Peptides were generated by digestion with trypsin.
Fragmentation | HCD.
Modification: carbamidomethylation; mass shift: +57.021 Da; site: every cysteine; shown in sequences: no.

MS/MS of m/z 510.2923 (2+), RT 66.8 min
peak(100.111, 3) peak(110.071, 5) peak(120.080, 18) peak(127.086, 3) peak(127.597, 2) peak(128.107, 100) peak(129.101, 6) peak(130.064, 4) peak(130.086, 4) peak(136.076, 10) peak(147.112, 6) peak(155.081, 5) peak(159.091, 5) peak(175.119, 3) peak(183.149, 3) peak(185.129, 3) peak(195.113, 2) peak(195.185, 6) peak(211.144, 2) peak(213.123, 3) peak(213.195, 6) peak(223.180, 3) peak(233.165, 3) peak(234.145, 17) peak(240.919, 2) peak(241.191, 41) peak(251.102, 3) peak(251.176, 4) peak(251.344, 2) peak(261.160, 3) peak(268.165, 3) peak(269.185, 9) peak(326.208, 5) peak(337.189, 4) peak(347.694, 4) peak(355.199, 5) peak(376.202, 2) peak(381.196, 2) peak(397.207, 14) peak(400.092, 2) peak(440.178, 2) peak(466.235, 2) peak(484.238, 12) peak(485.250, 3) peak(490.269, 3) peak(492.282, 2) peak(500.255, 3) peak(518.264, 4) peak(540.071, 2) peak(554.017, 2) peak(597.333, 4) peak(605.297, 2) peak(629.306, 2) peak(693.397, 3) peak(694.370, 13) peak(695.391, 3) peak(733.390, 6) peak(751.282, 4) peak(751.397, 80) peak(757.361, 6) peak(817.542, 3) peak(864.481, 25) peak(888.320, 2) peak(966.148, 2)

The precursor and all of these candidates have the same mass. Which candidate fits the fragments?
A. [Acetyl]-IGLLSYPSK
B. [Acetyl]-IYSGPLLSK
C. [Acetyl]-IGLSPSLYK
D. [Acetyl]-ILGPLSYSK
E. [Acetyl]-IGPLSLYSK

D. The counts of b and y ions that match are 7 for A, 3 for B, 7 for C, 11 for D and 6 for E.

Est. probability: 99%
Peak labels:
127.086	int GP-CO
128.107	a1
129.101	y1-H2O
130.086	y1-NH3
136.076	Y immonium
147.112	y1
155.081	int GP
183.149	int PL-CO
211.144	int PL
234.145	y2
241.191	a2
251.102	int SY
251.176	b2-H2O
268.165	int LGP
269.185	b2
326.208	b3
347.694	y6²⁺
355.199	int GPLS
376.202	y7²⁺
397.207	y3
484.238	y4
694.370	y6
733.390	y7-H2O
751.397	y7
864.481	y8